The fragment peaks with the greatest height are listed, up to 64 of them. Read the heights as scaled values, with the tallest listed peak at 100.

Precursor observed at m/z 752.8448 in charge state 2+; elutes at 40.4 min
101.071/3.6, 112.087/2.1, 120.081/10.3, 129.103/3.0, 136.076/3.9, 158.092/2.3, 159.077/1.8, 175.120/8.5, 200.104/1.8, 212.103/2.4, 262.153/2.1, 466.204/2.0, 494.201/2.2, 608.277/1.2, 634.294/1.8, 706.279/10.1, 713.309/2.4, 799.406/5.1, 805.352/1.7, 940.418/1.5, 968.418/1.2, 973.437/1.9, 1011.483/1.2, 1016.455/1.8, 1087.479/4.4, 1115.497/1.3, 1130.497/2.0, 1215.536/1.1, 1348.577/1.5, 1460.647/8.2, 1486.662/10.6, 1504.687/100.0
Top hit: unassigned
Neutral mass: 1503.675 Da

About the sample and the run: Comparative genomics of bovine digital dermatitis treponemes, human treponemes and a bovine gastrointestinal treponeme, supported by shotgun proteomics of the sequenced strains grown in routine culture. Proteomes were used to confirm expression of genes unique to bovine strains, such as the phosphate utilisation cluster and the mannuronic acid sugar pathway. Sample details: material: cell pellet. enzyme=trypsin. Which instrument? Q Exactive.